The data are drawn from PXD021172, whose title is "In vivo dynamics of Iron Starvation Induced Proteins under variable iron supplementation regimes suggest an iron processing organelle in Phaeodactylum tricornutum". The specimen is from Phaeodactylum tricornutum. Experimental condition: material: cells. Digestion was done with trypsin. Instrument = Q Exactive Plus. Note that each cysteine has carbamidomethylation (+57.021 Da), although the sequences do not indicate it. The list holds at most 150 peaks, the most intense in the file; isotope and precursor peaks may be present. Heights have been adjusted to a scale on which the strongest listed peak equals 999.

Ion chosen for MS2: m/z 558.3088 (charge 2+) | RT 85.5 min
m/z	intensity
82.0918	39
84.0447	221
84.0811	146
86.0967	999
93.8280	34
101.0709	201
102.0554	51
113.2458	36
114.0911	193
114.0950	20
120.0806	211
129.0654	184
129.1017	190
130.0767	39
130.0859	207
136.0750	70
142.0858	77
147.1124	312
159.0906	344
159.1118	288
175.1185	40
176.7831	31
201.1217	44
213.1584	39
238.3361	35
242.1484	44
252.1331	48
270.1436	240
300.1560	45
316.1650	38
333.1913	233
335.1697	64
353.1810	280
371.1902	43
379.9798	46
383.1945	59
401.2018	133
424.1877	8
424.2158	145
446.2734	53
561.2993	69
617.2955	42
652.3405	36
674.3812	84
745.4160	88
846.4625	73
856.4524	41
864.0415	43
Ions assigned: 84.0447 imm(E-H2O), 86.0967 imm(L/I), 102.0554 imm(E), 175.1185 y1+, 242.1484 b3+, 300.1560 int(AEV), 353.1810 b4-H2O+, 371.1902 b4+, 424.2158 b5-H2O+, 446.2734 y4+, 674.3812 y6+, 745.4160 y7+, 856.4524 y8-H2O+
Possible sequences:
- IAGEAEVVATR (firm, 98%)
Modifications: none; Elemental formula: C47H82N14O17; Mass error: +4.3 ppm; Backbone bonds with an ion: 5 of 10; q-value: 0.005; Source protein: Uncharacterized protein (PHATRDRAFT_47215, B7G2V7); Location: 453-463; Taxon: Phaeodactylum tricornutum; Precursor neutral mass: 1114.603 Da; Order taken from the database: I1-G3, E6-V7, V8-T10